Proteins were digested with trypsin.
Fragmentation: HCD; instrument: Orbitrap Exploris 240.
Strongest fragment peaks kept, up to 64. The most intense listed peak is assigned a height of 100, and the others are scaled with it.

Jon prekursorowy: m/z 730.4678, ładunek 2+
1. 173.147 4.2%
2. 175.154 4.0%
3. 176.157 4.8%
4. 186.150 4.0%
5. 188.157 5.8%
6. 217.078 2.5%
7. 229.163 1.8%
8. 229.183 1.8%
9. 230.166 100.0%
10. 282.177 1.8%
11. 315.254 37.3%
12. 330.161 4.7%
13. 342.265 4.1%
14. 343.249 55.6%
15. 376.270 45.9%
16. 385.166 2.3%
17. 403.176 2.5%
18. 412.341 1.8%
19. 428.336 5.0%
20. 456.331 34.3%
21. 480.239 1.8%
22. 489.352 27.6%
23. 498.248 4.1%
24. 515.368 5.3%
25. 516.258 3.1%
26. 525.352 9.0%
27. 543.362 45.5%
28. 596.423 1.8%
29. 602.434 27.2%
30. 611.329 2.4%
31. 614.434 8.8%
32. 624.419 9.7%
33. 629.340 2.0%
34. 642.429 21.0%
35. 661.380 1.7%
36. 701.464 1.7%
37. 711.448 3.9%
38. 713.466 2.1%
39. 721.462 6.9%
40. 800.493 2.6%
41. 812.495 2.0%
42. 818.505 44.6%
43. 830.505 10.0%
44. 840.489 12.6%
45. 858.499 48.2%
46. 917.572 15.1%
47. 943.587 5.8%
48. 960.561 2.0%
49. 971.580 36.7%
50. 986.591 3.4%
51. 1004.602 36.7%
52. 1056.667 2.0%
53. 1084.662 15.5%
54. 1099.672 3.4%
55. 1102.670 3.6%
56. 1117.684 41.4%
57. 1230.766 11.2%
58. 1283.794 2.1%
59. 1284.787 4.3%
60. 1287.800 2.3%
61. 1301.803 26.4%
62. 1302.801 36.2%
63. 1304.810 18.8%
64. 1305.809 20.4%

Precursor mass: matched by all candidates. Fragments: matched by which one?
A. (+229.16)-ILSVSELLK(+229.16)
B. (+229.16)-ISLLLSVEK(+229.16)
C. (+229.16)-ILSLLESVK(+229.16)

Choice A, (+229.16)-ILSVSELLK(+229.16). Matches among the b and y ions: 14 for A, 6 for B and 8 for C.

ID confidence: 99%
Peak labels: internal SE (217.08), cleaved tag (230.17), a1 (315.25), internal SEL (330.16), b1 (343.25), y1 (376.27), internal SVSE (403.18), a2 (428.34), b2 (456.33), y2 (489.35), a3 (515.37), b3-H2O (525.35), b3 (543.36), y3 (602.43), a4 (614.43), b4-H2O (624.42), b4 (642.43), b5-H2O (711.45), y4-H2O (713.47), p-H2O(2+) (721.46), y5-H2O (800.49), y5 (818.51), a6 (830.51), b6-H2O (840.49), b6 (858.50), y6 (917.57), a7 (943.59), b7 (971.58), y7-H2O (986.59), y7 (1004.60), a8 (1056.67), b8 (1084.66), y8-H2O (1099.67), y8 (1117.68)